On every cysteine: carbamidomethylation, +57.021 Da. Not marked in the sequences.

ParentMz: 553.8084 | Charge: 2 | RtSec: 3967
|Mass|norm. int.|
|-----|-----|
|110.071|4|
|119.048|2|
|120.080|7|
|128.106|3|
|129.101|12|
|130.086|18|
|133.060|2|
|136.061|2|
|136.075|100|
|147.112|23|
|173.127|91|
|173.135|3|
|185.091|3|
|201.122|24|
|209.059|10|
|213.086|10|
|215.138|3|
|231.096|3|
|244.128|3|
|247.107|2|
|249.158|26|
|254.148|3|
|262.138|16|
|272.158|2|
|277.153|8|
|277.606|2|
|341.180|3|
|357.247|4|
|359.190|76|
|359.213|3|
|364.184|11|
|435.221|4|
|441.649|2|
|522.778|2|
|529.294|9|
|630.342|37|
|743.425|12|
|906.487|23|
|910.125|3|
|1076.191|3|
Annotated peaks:
ion	m/z
y1 +K	147.112
y2 +D	262.138
y3 +P	359.190
y5 +GI	529.294
y6 +T	630.342
y7 +I	743.425
y8 +Y	906.487
b2 +SL	201.122
b3 +Y	364.184
y1-H2O	129.101
y1-NH3	130.086
y2-H2O	244.128
y3-H2O	341.180
a2	173.127
internal PD-CO	185.091
internal PD	213.086
internal IT	215.138
internal LY-CO	249.158
internal ITG-H2O	254.148
internal ITG	272.158
internal LY	277.153
internal YITG	435.221
immonium Y	136.075
Suggested sequence: SLYITGIPDK
Reliability: 99%
PTMs: none
Elemental formula: C51H83N11O16
Calculated monoisotopic mass: 1105.6019 Da
Organism: Brugia malayi
Residues the ladder does not order: S1-L2, G6-I7

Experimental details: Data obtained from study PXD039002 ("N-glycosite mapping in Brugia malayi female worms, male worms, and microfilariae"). The sample is from Brugia malayi. enzyme=trypsin. Mass spectrometer: Q Exactive. Fragmentation method: HCD.